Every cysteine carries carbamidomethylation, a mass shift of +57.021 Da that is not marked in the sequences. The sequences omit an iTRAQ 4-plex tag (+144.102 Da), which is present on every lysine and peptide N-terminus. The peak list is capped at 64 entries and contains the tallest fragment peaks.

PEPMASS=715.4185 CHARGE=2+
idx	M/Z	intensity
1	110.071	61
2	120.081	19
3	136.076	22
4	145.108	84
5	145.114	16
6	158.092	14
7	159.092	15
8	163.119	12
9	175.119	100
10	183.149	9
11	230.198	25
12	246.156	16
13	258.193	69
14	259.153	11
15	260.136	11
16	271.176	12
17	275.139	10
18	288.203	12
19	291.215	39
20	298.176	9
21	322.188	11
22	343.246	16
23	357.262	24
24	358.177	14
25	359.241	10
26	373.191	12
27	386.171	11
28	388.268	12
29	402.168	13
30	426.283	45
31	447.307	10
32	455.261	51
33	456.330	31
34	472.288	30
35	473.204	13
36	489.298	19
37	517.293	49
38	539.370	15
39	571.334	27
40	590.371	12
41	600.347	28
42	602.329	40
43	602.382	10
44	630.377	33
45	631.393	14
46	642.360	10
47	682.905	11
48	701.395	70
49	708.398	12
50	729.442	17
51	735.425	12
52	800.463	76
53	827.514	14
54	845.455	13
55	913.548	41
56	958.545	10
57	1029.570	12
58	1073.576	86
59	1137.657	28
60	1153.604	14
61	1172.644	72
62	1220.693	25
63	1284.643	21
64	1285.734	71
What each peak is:
| m/z | ion |
|---|---|
| 175.12 | y1 +R |
| 288.20 | y2 +I |
| 472.29 | y4 +PS |
| 600.35 | y6 +GA |
| 701.40 | y7 +T |
| 800.46 | y8 +V |
| 913.55 | y9 +L |
| 1073.58 | y10 +C |
| 1172.64 | y11 +V |
| 258.19 | b1 +L |
| 357.26 | b2 +V |
| 517.29 | b3 +C |
| 630.38 | b4 +L |
| 729.44 | b5 +V |
| 958.55 | b8 +TGA |
| 158.09 | y1-NH3 |
| 271.18 | y2-NH3 |
| 455.26 | y4-NH3 |
| 230.20 | a1 |
| 489.30 | a3 |
| 602.38 | a4 |
| 298.18 | int. PSI |
| 373.19 | int. VCL |
| 145.11 | whole tag |
Peptide call: LVCLVTGAPSIR
Reliability: 99%
Molecular formula: C60[13C]3H112N17[15N]O17S; Precursor mass error: -1.4 ppm; Intensity explained: 55%; Bond coverage: 9 of 11; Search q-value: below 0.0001; Protein: Aspartate--tRNA ligase, mitochondrial (Dars2, Q8BIP0); Organism: Mus musculus; Observed mass: 1428.822 Da; Order not shown by the fragments: G7-A8, P9-S10

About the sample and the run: Sample: Mus musculus. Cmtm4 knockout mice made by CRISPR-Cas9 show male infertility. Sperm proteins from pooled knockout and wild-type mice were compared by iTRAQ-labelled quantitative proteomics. Sample conditions: material: sperm; itraq mix: Cmtm4 knockout and wild type. Digestion enzyme: trypsin. Spectrometer: Q Exactive.